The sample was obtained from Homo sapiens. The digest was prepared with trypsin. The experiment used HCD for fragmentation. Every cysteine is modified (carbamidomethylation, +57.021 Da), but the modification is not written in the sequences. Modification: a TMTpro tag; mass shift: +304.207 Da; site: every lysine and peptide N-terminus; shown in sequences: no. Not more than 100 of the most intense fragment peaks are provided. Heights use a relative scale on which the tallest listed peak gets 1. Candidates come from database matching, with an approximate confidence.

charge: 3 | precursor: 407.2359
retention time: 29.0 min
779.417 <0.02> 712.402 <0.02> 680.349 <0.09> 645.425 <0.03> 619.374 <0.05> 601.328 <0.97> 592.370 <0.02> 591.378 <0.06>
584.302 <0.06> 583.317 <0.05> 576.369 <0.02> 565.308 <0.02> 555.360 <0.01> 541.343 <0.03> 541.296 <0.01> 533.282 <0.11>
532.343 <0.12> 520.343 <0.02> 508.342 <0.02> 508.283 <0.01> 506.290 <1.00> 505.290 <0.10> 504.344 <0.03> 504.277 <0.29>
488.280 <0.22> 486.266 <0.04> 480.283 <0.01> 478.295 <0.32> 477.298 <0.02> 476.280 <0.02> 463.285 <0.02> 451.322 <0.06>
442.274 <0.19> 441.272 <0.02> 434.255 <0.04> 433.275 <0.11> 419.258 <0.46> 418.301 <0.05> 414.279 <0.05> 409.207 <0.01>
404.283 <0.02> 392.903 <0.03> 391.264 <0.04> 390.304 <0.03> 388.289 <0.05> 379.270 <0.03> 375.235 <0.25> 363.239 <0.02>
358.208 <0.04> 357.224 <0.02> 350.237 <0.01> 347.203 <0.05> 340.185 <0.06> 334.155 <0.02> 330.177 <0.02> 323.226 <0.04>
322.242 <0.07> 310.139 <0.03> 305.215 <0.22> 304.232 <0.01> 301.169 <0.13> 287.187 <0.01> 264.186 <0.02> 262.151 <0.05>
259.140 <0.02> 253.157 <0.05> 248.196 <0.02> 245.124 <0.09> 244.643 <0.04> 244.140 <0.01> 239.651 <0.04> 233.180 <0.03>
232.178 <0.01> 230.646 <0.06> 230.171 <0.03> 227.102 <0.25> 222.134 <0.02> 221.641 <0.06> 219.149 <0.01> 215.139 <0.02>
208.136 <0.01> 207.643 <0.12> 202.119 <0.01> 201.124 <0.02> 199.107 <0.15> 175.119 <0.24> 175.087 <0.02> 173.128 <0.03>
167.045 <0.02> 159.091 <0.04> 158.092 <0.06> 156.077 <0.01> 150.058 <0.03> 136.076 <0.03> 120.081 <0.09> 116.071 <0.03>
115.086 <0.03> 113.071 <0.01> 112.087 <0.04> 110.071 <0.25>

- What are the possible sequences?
  1) NSLPELSR (confident)

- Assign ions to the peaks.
  175.119 (y1); 262.151 (y2); 375.235 (y3); 504.277 (y4); 601.328 (y5); 301.169 (y5++); 419.258 (b1); 506.290 (b2); 619.374 (b3); 158.092 (y1-NH3); 244.140 (y2-H2O); 245.124 (y2-NH3); 357.224 (y3-H2O); 358.208 (y3-NH3); 486.266 (y4-H2O); 583.317 (y5-H2O); 584.302 (y5-NH3); 488.280 (b2-H2O); 391.264 (a1); 478.295 (a2); 591.378 (a3); 173.128 (internal SL-CO); 199.107 (internal PE-CO); 201.124 (internal SL); 227.102 (internal PE); 340.185 (internal LPE); 112.087 (immonium R-NH3); 305.215 (cleaved tag)

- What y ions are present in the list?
  y1, y2, y3, y4 and y5.

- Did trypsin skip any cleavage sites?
  Count: 0.